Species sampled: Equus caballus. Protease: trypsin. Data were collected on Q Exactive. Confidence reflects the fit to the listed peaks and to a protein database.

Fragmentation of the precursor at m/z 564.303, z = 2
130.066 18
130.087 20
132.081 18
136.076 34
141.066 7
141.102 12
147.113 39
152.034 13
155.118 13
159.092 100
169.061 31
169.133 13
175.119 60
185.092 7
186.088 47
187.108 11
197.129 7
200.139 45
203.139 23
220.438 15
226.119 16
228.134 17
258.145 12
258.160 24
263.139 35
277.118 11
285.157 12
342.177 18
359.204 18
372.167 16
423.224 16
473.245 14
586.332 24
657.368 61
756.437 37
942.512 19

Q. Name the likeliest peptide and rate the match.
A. GQWVALNPSR
Conf.: 99%

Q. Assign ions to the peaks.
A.
mz,ion
175.119,y(1)+
359.204,y(3)+
473.245,y(4)+
586.332,y(5)+
657.368,y(6)+
756.437,y(7)+
942.512,y(8)+
186.088,b(2)+
372.167,b(3)+
342.177,y(3)-NH3+
285.157,y(5)-NH3++
169.061,b(2)-NH3+
185.092,int PS
200.139,int LN-CO
228.134,int LN
159.092,imm W